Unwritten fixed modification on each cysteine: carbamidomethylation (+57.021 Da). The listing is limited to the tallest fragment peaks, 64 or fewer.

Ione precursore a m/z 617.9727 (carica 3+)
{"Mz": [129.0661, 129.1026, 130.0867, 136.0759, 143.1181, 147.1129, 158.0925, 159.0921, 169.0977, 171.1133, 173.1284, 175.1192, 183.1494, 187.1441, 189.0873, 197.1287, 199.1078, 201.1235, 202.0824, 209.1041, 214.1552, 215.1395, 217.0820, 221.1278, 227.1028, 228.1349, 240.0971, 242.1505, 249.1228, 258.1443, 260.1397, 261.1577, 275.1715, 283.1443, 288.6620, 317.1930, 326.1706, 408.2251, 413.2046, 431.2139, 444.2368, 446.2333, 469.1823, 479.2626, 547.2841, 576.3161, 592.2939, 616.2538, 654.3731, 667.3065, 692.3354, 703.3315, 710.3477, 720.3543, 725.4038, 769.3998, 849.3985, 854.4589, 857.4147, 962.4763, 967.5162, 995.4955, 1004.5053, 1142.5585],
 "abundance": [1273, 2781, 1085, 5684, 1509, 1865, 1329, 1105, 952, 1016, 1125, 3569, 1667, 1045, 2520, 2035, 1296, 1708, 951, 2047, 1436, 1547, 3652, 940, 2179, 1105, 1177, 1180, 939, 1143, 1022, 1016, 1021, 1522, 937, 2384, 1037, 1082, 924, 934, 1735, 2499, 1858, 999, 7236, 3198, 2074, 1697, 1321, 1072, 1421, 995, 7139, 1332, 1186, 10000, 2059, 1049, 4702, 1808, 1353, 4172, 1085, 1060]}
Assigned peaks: 175.1192 [y1 +R], 317.1930 [y3 +AA], 446.2333 [y4 +E], 547.2841 [y5 +T], 710.3477 [y6 +Y], 857.4147 [y7 +F], 444.2368 [b3 +TWR], 654.3731 [b5 +PL], 769.3998 [b6 +D], 995.4955 [b8 +PE], 1142.5585 [b9 +F], 158.0925 [y1-NH3], 692.3354 [y6-H2O], 260.1397 [a2], 199.1078 [internal PE-CO], 227.1028 [internal PE], 326.1706 [internal PLD], 136.0759 [imm Y], 159.0921 [imm W]
Peptide: TWRPLDPEFYTEAAR (confident, 99%)
Mods: none
Molecular formula: C85H122N22O25
Calculated mass: 1850.8951 Da
Mass error: +0.6 ppm
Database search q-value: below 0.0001
Residues the ladder does not order: T1-R3, P4-L5, P7-E8
Apparently also in the isolation window: SEITFNAQLEQSTEQK (3+, m/z 618.30): 147.1129 [y1], 217.0820 [b2], 275.1715 [y2], 431.2139 [b4], 592.2939 [y5], 720.3543 [y6], 849.3985 [y7], 962.4763 [y8], 1004.5053 [b9]

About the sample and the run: Digested with trypsin. Dissociation method: HCD.